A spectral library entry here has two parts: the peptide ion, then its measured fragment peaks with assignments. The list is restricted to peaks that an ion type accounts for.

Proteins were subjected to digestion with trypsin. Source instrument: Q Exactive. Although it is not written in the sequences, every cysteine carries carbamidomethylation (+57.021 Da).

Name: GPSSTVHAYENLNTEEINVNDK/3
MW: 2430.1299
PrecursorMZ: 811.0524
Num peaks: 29
200.139 9 internal NL-CO
209.103 9 internal HA
214.119 9 a3
228.135 15 internal NL
242.114 9 b3
262.140 18 y2
339.168 9 internal ENL-H2O
357.178 11 internal ENL
359.157 15 y3-NH3
376.183 63 y3
475.252 28 y4
589.295 79 y5
666.323 19 b7
702.379 63 y6
737.359 36 b8
813.415 17 y7-H2O
831.422 72 y7
900.422 28 b9
960.464 64 y8
1029.465 44 b10
1061.513 75 y9
1125.495 11 b11-H2O
1126.486 20 b11-NH3
1143.508 100 b11
1157.542 18 y10-H2O
1158.537 44 y10-NH3
1175.554 52 y10
1256.597 47 b12
1370.624 14 b13
Confidence: 99%

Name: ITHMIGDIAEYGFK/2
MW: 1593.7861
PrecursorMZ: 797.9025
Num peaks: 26
110.070 100 imm. H
120.081 32 imm. F
129.103 27 y1-H2O
130.086 21 y1-NH3
136.076 44 imm. Y
147.113 24 y1
171.113 9 internal IG
239.114 27 internal TH
269.107 40 internal HM
294.182 16 y2
334.188 35 b3-H2O
351.203 35 y3
352.198 86 b3
357.177 23 internal GDIA
370.154 22 internal THM
455.243 10 a4
483.239 34 b4
514.265 58 y4
643.310 14 y5
714.346 28 y6
768.369 9 b7
827.430 25 y7
942.465 10 y8
999.480 96 y9
1112.558 98 y10
1243.605 64 y11
Confidence: 99%

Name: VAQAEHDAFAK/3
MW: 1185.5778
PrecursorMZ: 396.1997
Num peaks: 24
101.071 24 imm. Q
102.055 12 imm. E
110.071 81 imm. H
120.081 75 imm. F
129.102 100 y1-H2O
130.086 73 y1-NH3
143.117 89 a2
147.113 67 y1
172.108 15 internal AQ-CO
200.102 65 internal AQ
218.150 57 y2
253.093 39 internal HD
271.139 18 internal AQA
324.128 15 internal HDA
365.217 10 y3
382.136 19 internal EHD
436.255 27 y4
453.173 38 internal AEHD
499.734 11 y9-H2O++
551.279 27 y5
688.340 77 y6
817.377 12 y7
888.411 43 y8
999.451 39 y9-NH3
Confidence: 99%